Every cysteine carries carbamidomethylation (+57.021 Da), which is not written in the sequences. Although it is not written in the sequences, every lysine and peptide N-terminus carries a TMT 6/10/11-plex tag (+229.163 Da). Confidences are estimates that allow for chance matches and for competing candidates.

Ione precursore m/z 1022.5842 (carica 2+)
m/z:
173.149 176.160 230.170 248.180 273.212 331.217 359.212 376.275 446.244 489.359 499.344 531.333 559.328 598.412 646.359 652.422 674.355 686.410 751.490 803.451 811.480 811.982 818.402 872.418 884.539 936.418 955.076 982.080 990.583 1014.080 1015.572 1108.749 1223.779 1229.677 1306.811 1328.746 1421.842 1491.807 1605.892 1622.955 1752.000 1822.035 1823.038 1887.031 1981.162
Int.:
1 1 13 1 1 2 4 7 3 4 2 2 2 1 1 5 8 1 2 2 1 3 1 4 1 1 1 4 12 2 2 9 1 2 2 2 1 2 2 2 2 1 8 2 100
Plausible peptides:
1. ESIDM(ox)DKVYLK [0.99]
Modified residues: oxidation on M5; Molecular formula: C83[13C]12H157N16[15N]3O27S; Backbone bonds with an ion: 10 of 10; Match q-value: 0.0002; From protein: Methylenetetrahydrofolate--tRNA-(uracil-5-)-methyltransferase TrmFO (trmFO, P64234); Protein positions: 168-178; Measured neutral mass: 2043.154 Da
Identified fragments: 230.170 intact tag | 331.217 a1 | 359.212 b1 | 376.275 y1 | 446.244 b2 | 489.359 y2 | 531.333 a3 | 559.328 b3 | 646.359 a4 | 652.422 y3 | 674.355 b4 | 751.490 y4 | 872.418 b6-CH4SO | 936.418 b6 | 990.583 p-CH4SO²⁺ | 1108.749 y5 | 1223.779 y6 | 1229.677 b7-CH4SO | 1306.811 y7-CH4SO | 1328.746 b8-CH4SO | 1421.842 y8-CH4SO | 1491.807 b9-CH4SO

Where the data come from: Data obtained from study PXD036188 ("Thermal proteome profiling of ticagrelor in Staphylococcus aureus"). Derived from Staphylococcus aureus. Experimental condition: tmt mix: ticagrelor doses and temperatures (2D thermal proteome profiling). Digestion: trypsin. Spectra from Q Exactive.